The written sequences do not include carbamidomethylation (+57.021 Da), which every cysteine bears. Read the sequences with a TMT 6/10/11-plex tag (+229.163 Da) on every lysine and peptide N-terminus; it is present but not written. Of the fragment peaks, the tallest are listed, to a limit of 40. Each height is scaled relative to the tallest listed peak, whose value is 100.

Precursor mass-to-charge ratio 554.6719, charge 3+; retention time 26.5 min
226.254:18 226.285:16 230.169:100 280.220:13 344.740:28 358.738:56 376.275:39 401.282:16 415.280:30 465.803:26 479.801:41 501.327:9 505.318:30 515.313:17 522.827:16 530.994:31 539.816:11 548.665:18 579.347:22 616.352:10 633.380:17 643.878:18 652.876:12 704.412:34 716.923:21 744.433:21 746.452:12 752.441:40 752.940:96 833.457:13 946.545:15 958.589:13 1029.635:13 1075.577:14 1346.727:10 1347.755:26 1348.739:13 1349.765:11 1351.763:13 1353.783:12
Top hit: KELEAQEK [99%]
Formula: C65[13C]12H131N14[15N]3O22
Calculated monoisotopic mass: 1660.9968 Da
Error: -1.8 ppm
Cleavages seen: 7 of 7
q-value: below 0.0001
From protein: Pescadillo homolog (PES1, O00541)
Organism: Homo sapiens
Residues the ladder does not order: none
Assignments:
  376.275 y(1)+ +K
  505.318 y(2)+ +E
  633.380 y(3)+ +Q
  704.412 y(4)+ +A
  833.457 y(5)+ +E
  946.545 y(6)+ +L
  1075.577 y(7)+ +E
  358.738 b(2)++ +KE
  415.280 b(3)++ +L
  958.589 b(4)+ +E
  479.801 b(4)++
  1029.635 b(5)+ +A
  515.313 b(5)++
  579.347 b(6)++ +Q
  643.878 b(7)++ +E
  616.352 y(3)-NH3+
  548.665 precursor-H2O+++
  230.169 intact tag

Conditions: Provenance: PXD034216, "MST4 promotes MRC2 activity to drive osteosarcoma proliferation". Organism(s): Homo sapiens. Sample conditions: strain: SaOS-2; material: osteosarcoma cells; tmt mix: MST4 overexpression and empty vector control, three replicates each. Digest: trypsin. The instrument in this experiment was Orbitrap Fusion; ions were fragmented by HCD.